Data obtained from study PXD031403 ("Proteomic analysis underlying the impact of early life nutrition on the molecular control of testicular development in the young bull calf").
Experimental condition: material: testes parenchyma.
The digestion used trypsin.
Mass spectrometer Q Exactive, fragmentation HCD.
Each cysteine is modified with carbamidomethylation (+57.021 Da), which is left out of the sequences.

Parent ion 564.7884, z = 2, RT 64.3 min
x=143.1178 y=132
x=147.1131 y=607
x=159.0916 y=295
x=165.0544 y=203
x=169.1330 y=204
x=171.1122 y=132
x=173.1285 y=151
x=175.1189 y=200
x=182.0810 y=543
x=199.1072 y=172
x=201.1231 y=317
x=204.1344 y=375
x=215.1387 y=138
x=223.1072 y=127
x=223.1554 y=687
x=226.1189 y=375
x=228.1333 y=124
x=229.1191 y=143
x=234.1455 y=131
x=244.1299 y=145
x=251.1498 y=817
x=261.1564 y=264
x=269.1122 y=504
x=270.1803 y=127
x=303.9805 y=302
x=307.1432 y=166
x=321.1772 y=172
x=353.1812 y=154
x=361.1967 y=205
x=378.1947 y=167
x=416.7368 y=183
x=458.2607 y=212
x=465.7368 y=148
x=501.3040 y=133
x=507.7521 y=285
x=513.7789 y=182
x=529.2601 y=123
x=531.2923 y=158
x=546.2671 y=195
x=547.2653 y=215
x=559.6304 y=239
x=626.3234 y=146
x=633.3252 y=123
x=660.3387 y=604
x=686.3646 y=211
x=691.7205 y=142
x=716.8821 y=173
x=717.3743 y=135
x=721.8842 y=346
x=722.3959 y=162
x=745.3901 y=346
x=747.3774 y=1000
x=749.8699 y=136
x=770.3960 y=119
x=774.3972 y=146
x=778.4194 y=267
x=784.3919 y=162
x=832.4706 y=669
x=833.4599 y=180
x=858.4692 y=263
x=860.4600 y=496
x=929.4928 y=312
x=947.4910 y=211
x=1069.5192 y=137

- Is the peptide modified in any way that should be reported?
  Negative.

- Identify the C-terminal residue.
  Y (tyrosine).

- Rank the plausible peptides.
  {"LDRTFNISY": "99%"}

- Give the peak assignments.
  b6+: 747.3774
a7+: 832.4706
y1+: 182.0810
y2+: 269.1122
b7+: 860.4600
a2+: 201.1231
b8+: 947.4910
b8-NH3++: 465.7368
b2+: 229.1191

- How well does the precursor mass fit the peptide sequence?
  By calculation the m/z is 564.7878, which means an error of +1.0 ppm.

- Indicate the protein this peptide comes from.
  NADH dehydrogenase [ubiquinone] 1 beta subcomplex subunit 4 (NDUFB4, P48305), residues 121 to 129.